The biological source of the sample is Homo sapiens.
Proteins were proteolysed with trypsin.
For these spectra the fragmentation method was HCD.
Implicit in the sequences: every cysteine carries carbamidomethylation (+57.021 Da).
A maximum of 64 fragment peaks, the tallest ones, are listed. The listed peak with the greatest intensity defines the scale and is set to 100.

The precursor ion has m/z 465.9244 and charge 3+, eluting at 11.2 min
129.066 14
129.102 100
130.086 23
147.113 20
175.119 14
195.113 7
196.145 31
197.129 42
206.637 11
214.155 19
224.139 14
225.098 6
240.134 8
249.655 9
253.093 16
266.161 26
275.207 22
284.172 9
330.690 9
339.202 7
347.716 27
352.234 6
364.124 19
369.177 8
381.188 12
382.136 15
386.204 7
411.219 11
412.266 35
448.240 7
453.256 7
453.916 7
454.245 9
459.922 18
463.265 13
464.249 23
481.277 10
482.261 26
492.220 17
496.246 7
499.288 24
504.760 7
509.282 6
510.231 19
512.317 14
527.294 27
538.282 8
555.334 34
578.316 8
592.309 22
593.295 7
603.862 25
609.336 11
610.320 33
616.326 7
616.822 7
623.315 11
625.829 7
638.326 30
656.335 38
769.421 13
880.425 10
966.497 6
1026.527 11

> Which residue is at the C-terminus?
Lysine [K].

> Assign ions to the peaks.
129.102 y1-H2O+, 656.335 y5+, 412.266 y3+, 610.320 b5-NH3+, 638.326 y5-H2O+, 527.294 y4+, 482.261 b4-NH3+, 266.161 int(HK), 499.288 b4+, 130.086 y1-NH3+, 275.207 y2+, 147.113 y1+, 364.124 int(EDH-H2O), 510.231 int(EDHK), 214.155 a2+, 459.922 parent-H2O+++, 253.093 int(DH), 382.136 int(EDH), 224.139 b2-H2O+, 769.421 y6+, 381.188 int(DHK), 609.336 b5-H2O+, 1026.527 y8+, 206.637 y3++, 481.277 b4-H2O+, 616.822 b10-NH3++, 616.326 b10-H2O++, 504.760 y8-H2O++, 386.204 int(KEQ), 966.497 b8-H2O+, 225.098 int(DH-CO), 509.282 y4-H2O+, 352.234 b3-H2O+

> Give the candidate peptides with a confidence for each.
QIKEQIEDHKK
Reliability: 0.99
Lower-ranked matches: nothing close

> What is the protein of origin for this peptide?
Structural maintenance of chromosomes protein 1B (SMC1B, Q8NDV3), residues 423 to 433.

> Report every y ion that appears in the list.
y1, y2, y3, y4, y5, y6 and y8.